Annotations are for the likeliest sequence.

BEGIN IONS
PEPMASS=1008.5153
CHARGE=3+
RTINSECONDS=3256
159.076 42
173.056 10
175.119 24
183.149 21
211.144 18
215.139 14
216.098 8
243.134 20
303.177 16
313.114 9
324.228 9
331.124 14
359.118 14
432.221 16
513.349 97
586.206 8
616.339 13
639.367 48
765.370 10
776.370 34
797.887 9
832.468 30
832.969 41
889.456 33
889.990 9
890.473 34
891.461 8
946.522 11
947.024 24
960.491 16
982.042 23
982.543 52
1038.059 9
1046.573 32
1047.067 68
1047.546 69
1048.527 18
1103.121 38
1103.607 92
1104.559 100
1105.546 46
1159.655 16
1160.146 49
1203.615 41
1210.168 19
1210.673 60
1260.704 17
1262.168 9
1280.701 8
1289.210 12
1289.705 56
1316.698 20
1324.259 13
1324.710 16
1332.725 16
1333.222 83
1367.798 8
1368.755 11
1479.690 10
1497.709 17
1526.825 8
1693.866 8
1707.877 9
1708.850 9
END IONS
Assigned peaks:
y1 +R	175.119
y2 +Q	303.177
y3 +E	432.221
y5 +AL	616.339
y6 +C(cam)	776.370
y7 +L	889.456
y8 +A	960.491
y10 +GS	1104.559
y11 +V	1203.615
y12 +I	1316.698
y14 +PI	1526.825
b2 +EL	243.134
b13	1497.709
b14^2 +P	797.887
b13-H2O	1479.690
a2	215.139
internal-GSA	216.098
internal-PII	324.228
Candidates, best first:
1. ELLTEFGYKGEETPIIVGSALC(cam)ALEQR (confidence 99%)
Mods: carbamidomethylation on C22 | Precursor mass error: -2.7 ppm | Explained intensity: 24% | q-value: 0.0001 | From protein: Elongation factor Tu, mitochondrial (TUFM, P49410) | Position in protein: 201-227 | Species: Bos taurus | Measured neutral mass: 3022.524 Da

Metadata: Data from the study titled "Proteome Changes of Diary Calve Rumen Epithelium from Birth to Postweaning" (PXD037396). Species of origin: Bos taurus. Recorded for this sample: strain: Holstein; material: rumen epithelium. Digestion of the proteins employed trypsin. Peptides were fragmented with HCD and the spectra were recorded on Q Exactive HF.